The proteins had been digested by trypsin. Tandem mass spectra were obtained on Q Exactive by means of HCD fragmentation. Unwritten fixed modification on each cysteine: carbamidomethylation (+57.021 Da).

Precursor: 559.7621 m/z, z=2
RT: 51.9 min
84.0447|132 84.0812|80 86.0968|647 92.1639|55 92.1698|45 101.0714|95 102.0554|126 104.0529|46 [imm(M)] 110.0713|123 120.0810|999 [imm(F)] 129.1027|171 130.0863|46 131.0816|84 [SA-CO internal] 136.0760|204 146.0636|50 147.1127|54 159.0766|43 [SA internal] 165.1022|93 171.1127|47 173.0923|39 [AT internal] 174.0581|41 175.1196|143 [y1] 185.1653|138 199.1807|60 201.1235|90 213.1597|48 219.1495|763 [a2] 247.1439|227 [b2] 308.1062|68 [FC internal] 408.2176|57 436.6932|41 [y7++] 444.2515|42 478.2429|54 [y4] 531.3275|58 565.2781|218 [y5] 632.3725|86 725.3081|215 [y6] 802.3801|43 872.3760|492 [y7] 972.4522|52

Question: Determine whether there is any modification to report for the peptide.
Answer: None to report.

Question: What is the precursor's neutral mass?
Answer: The m/z less the proton mass (1.00728), all multiplied by 2, is 1117.510 Da.

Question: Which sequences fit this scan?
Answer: FVFCSATMR (99%)

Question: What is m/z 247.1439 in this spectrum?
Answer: Peak m/z 247.1439 -> b2: the first 2 residues (FV), charge 1+.

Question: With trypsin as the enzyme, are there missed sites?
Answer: No missed sites.

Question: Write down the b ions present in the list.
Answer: b2.

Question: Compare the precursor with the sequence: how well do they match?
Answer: The calculated value is m/z 559.7597, and the resulting error is +4.3 ppm.